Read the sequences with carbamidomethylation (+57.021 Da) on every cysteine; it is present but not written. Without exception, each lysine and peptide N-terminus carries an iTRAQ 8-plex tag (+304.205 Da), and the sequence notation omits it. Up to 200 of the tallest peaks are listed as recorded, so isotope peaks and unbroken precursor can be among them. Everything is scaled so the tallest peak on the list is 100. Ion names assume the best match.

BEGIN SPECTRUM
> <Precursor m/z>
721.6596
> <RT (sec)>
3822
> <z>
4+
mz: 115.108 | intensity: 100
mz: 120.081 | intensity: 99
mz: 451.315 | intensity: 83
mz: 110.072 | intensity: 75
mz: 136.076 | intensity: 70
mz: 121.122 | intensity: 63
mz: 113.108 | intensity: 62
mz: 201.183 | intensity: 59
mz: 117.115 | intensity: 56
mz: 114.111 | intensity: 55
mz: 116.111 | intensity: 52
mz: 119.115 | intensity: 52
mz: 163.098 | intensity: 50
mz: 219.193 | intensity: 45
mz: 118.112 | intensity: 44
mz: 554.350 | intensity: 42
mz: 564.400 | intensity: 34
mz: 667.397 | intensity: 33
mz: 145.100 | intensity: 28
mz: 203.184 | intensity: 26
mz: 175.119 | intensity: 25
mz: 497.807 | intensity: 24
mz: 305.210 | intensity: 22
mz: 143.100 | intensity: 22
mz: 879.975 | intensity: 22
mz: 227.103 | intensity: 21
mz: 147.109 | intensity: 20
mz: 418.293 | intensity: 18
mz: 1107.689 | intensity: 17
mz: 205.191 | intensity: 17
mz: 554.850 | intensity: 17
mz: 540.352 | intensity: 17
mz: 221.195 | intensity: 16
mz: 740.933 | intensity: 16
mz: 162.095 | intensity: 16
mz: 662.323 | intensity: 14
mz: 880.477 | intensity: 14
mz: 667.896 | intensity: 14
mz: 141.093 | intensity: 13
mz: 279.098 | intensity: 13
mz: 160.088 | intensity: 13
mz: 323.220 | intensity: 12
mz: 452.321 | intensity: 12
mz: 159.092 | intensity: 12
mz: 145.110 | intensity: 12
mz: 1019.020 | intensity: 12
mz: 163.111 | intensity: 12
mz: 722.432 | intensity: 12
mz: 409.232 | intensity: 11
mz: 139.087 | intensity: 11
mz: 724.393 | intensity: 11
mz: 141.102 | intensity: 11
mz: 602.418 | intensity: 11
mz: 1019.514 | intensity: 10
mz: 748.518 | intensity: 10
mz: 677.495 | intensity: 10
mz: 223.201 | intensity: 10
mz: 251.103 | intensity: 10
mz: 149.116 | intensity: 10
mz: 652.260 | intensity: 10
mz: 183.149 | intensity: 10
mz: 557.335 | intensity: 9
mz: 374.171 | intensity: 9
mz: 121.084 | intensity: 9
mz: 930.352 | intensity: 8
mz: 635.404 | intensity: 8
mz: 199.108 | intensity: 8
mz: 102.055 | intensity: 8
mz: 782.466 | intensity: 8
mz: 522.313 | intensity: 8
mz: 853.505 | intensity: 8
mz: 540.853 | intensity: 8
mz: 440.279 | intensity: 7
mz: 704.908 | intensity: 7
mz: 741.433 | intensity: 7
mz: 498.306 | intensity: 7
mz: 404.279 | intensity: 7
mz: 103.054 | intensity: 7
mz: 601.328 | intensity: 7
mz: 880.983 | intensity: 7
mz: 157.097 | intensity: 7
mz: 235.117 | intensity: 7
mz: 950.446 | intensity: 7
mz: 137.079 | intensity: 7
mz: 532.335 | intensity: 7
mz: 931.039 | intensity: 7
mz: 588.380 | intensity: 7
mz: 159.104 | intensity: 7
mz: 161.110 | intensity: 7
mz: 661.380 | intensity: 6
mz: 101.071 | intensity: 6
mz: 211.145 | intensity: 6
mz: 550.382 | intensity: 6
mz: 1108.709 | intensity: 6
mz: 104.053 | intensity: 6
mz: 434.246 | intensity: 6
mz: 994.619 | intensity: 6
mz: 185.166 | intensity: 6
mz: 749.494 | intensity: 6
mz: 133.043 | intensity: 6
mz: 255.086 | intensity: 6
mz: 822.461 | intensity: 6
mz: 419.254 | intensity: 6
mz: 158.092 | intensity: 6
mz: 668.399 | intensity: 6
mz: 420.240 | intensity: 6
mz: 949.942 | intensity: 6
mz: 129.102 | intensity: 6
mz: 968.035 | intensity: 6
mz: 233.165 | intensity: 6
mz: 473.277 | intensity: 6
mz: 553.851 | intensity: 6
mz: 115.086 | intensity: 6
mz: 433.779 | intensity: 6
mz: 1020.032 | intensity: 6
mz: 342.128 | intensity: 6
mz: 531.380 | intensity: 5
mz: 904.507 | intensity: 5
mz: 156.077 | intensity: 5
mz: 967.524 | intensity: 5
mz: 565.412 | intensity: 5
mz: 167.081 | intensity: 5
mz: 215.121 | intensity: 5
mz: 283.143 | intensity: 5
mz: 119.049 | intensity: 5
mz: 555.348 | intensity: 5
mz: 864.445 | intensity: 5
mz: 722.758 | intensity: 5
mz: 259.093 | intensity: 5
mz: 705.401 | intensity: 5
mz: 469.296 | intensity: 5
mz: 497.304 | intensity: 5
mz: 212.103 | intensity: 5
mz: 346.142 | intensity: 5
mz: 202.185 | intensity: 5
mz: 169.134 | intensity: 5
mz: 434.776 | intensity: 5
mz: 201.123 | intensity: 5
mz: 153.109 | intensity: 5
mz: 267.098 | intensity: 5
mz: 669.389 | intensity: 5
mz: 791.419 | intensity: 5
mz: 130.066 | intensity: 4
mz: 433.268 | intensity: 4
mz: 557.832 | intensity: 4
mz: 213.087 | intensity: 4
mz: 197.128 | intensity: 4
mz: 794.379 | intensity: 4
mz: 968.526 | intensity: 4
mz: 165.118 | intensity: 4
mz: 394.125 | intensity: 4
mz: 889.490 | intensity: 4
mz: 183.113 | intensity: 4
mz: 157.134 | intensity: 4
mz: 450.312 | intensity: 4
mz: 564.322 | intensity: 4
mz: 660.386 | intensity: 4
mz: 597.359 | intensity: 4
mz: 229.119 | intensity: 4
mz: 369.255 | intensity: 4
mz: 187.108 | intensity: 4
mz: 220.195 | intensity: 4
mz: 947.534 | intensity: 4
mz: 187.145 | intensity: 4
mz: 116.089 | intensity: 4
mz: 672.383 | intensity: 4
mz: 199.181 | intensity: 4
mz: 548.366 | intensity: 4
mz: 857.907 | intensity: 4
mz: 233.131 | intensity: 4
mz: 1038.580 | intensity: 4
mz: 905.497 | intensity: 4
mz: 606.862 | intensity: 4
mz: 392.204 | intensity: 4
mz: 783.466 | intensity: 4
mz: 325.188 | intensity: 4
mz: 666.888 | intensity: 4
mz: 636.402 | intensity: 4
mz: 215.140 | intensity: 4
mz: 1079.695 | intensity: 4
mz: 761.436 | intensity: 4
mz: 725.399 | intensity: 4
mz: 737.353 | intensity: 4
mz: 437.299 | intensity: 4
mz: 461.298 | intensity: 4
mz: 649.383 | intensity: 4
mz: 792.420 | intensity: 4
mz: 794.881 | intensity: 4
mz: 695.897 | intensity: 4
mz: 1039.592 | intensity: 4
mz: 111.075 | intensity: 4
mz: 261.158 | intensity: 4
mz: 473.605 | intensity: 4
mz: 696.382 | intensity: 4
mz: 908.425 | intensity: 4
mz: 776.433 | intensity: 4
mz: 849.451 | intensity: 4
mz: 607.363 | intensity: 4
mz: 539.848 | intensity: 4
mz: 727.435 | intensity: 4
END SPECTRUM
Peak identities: 451.315 y1 +K, 564.400 y2 +I, 748.518 y4 +AL, 369.255 b1²⁺ +K, 433.779 b2²⁺ +E, 469.296 b3²⁺ +A, 994.619 b4 +G, 497.807 b4²⁺, 1107.689 b5 +I, 554.350 b5²⁺, 667.397 b7²⁺ +PE, 740.933 b8²⁺ +F, 822.461 b9²⁺ +Y, 879.975 b10²⁺ +D, 1019.020 b12²⁺ +YD, 1079.695 a5, 374.171 PEF internal, 394.125 DYD internal, 652.260 PEFYD internal, 102.055 Imm-E, 136.076 Imm-Y, 305.210 cleaved tag, 113.108 reporter ion, 114.111 reporter ion, 115.108 reporter ion, 116.111 reporter ion, 117.115 reporter ion, 118.112 reporter ion, 119.115 reporter ion, 121.122 reporter ion, 137.079 Imm-Y iso1, 452.321 y1 iso1, 498.306 b4²⁺ iso1, 554.850 b5²⁺ iso1, 555.348 b5²⁺ iso2, 667.896 b7²⁺ iso1, 668.399 b7²⁺ iso2, 741.433 b8²⁺ iso1, 880.477 b10²⁺ iso1, 880.983 b10²⁺ iso2, 1019.514 b12²⁺ iso1
Best match: KEAGIPEFYDYDVALIK
Assignment confidence: firm
Molecular formula: C114[13C]21H211N28[15N]3O37; Calculated mass: 2882.6198 Da; Precursor error: -3.6 ppm; Backbone bonds with an ion: 13 of 16; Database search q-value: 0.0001; Protein's organism: Homo sapiens

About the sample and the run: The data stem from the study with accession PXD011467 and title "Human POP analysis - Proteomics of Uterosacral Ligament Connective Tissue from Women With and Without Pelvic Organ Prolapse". The sample derives from Homo sapiens. The study looks for proteins that differ in uterosacral ligament connective tissue between women with pelvic organ prolapse and control women. Tissue from four prolapse patients and four controls was labelled with iTRAQ, and the labelled samples were pooled and analysed together; candidates were checked by western blot. Digestion enzyme: trypsin. The mass spectrometer was Q Exactive.